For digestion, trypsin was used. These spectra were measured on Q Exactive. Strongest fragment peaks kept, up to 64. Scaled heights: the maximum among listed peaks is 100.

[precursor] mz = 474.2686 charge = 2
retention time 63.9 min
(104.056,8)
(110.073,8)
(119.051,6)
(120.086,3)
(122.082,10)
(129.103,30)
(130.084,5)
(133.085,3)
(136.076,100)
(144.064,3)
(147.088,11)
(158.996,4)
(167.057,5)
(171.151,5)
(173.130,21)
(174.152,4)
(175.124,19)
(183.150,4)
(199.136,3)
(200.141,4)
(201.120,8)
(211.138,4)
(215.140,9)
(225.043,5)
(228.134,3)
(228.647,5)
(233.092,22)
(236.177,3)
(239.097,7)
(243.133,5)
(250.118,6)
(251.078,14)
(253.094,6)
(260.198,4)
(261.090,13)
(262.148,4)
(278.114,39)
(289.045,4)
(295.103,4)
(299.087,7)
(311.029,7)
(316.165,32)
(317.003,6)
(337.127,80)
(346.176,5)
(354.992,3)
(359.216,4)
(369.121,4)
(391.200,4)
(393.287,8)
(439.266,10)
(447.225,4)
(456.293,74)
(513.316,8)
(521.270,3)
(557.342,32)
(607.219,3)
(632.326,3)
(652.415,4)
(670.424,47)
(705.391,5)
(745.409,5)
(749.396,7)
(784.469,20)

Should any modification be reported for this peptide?
No, there is none to report.

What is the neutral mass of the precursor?
In daltons, 946.523, from (m/z − 1.00728) × 2.

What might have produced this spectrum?
YNLTPLAR, probability 0.99

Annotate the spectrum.
456.29	y4
557.34	y5
670.42	y6
784.47	y7
278.11	b2
391.20	b3
439.27	y4-17
652.42	y6-18
261.09	b2-17
250.12	a2
200.14	internal-NL-28
215.14	internal-LT
228.13	internal-NL
136.08	immonium Y